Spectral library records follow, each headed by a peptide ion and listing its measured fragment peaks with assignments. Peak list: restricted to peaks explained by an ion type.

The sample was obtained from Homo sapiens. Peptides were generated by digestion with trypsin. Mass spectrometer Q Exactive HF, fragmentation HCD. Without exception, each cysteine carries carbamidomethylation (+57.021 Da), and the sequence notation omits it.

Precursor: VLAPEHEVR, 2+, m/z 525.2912
84.045  12.9 [imm E-H2O]; 86.097  80.9 [imm L/I]; 102.055  8.7 [imm E];
110.072  37.6 [imm H]; 112.087  6.3 [imm R-NH3]; 175.119  26.1 [y1];
185.165  70.4 [a2]; 199.108  9.6 [internal-PE-CO]; 213.160  83.7 [b2];
214.161  7.4 [b2 isotope]; 227.102  10.8 [internal-PE]; 270.648  7.3 [y4++];
274.188  16.7 [y2]; 284.198  10.0 [b3]; 383.697  83.6 [y6++];
403.230  4.8 [y3]; 419.215  45.8 [y7++]; 475.758  6.1 [y8++];
540.290  27.5 [y4]; 669.335  14.4 [y5]; 766.385  100.0 [y6];
837.422  59.1 [y7]
How sure: 99%

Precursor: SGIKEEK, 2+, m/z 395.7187
60.045  21.9 [a1]; 84.045  12.7 [imm E-H2O]; 84.081  70.0 [imm K-NH3];
86.097  72.5 [imm L/I]; 102.055  9.2 [imm E]; 117.066  8.7 [a2];
129.102  100.0 [y1-H2O]; 130.087  26.4 [y1-NH3]; 145.061  12.2 [b2];
147.113  36.6 [y1]; 240.135  8.7 [b3-H2O]; 258.145  17.6 [b3];
276.156  14.4 [y2]; 323.695  8.0 [y5++]; 352.204  18.9 [y6++];
386.713  16.5 [precursor-H2O++]; 387.188  15.5 [y3-H2O]; 405.197  11.9 [y3];
497.272  9.8 [b5-H2O]; 515.285  17.9 [b5]; 533.296  22.0 [y4];
644.325  8.7 [b6]
How sure: 99%

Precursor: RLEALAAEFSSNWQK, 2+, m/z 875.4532
129.102  40.3 [y1-H2O]; 130.086  16.9 [y1-NH3]; 147.113  37.1 [y1];
159.092  81.1 [imm W]; 257.160  21.7 [y2-H2O]; 258.145  37.3 [y2-NH3];
275.171  27.9 [y2]; 315.146  15.5 [internal-WQ]; 399.236  9.5 [b3];
461.250  35.9 [y3]; 575.290  10.6 [y4]; 583.359  25.2 [b5];
654.394  30.0 [b6]; 662.328  12.8 [y5]; 725.431  34.6 [b7];
729.848  10.6 [b13-NH3++]; 738.372  18.5 [b13++]; 749.359  18.6 [y6];
793.883  10.0 [b14-NH3++]; 854.472  71.7 [b8]; 866.439  10.8 [precursor-H2O++];
866.942  63.9 [precursor-NH3++]; 896.417  15.0 [y7]; 1001.543  42.1 [b9];
1088.576  28.5 [b10]; 1096.503  9.7 [y9]; 1175.604  28.2 [b11];
1272.623  14.3 [b12-NH3]; 1289.653  100.0 [b12]; 1447.737  45.6 [a13];
1475.734  46.2 [b13]; 1603.784  30.5 [b14]
How sure: 99%

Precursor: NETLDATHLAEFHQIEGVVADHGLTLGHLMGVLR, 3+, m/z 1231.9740
327.130  16.2 [b3-H2O]; 345.141  14.0 [b3]; 444.295  13.0 [y4];
575.333  14.8 [y5]; 688.419  18.3 [y6]; 702.401  51.1 [y13++];
795.434  13.3 [y15++]; 804.375  22.6 [b14++]; 825.480  15.8 [y7];
844.964  13.8 [y16++]; 864.384  17.5 [b8-H2O]; 882.495  37.9 [y8];
923.013  17.7 [y18++]; 953.951  21.8 [b17++]; 987.537  16.8 [y19++];
1003.483  20.1 [b18++]; 1053.014  13.7 [b19++]; 1066.514  28.7 [b10];
1096.630  49.5 [y10]; 1146.058  17.7 [b21++]; 1176.642  19.8 [y22++];
1195.560  29.1 [b11]; 1209.721  21.4 [y11]; 1214.593  21.4 [b22++];
1225.960  20.2 [precursor-H2O+++]; 1226.293  98.9 [precursor-NH3+++]; 1250.175  19.1 [y23++];
1250.672  34.5 [y23++ isotope]; 1266.737  81.5 [y12]; 1314.683  20.5 [y24++];
1341.660  18.6 [b25-NH3++]; 1342.639  28.2 [b12]; 1350.206  50.9 [y25++];
1350.707  100.0 [y25++ isotope]; 1398.226  15.5 [y26-NH3++]; 1403.797  79.9 [y13];
1406.750  35.8 [y26++]; 1475.287  27.6 [y27++]; 1475.782  60.9 [y27++ isotope];
1479.683  16.6 [b13]; 1518.822  30.5 [y14]; 1525.806  19.0 [y28++];
1526.309  38.9 [y28++ isotope]; 1561.312  13.7 [y29++]; 1589.859  50.9 [y15];
1607.769  18.5 [b14]; 1618.832  17.9 [y30++]; 1688.927  38.1 [y16];
1720.840  13.1 [b15]; 1845.020  23.5 [y18]; 1849.886  14.9 [b16];
1974.056  17.2 [y19]; 2291.105  20.2 [b21]
How sure: 99%